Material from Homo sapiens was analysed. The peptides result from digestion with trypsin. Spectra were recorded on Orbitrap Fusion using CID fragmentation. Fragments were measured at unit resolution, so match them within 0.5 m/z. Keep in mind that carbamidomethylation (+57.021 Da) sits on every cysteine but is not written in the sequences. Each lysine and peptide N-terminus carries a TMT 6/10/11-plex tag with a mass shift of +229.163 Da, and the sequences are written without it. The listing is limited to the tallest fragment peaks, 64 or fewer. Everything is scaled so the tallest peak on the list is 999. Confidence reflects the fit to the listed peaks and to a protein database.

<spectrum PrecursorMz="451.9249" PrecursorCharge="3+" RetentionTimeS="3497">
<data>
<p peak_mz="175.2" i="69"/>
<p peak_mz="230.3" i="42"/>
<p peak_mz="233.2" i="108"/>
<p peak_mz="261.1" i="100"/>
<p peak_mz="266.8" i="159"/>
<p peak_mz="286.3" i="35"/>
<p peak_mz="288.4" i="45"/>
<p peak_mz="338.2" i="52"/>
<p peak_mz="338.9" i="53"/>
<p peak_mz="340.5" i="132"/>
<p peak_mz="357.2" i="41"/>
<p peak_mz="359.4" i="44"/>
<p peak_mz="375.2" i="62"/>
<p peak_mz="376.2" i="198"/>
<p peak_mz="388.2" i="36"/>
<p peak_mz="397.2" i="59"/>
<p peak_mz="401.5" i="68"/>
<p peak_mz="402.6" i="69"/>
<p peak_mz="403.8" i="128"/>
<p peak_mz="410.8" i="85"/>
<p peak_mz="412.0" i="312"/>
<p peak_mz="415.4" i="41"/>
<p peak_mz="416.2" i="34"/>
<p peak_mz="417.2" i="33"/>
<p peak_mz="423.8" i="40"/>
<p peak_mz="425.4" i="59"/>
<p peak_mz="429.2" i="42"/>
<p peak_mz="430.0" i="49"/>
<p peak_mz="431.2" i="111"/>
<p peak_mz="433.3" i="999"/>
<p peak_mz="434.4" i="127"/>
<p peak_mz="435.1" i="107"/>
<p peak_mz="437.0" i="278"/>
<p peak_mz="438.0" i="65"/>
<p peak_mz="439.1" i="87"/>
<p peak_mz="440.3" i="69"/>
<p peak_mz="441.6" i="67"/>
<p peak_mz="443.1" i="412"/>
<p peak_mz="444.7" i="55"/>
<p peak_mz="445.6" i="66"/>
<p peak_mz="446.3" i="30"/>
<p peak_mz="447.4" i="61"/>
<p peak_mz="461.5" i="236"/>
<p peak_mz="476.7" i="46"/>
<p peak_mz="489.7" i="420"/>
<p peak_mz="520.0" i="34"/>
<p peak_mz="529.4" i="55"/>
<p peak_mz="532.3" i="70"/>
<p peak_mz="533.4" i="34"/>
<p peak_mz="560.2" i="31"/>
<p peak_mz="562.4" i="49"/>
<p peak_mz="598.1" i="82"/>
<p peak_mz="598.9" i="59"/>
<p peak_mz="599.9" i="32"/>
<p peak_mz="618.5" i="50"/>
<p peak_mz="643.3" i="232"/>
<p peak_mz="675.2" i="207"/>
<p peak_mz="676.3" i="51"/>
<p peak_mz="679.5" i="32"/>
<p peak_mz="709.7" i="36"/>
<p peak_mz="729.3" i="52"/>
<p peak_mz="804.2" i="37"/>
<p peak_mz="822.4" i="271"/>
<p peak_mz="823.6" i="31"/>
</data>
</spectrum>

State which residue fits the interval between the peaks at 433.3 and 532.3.
Spacing 99.0 -> valine (V), residue mass 99.1.

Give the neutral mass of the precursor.
The value is 1352.753 Da, the product of (m/z − 1.00728) and 3.

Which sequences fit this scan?
GCEVFVGK
How sure: 0.99

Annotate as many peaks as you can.
mz,ion
266.8,y3^2
338.2,b4^2
340.5,y4^2
376.2,y1
412.0,b5^2
433.3,y2
434.4,y2 iso1
461.5,b6^2
489.7,b7^2
532.3,y3
675.2,b4
676.3,b4 iso1
679.5,y4
822.4,b5

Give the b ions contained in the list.
b4, b5, b6 and b7.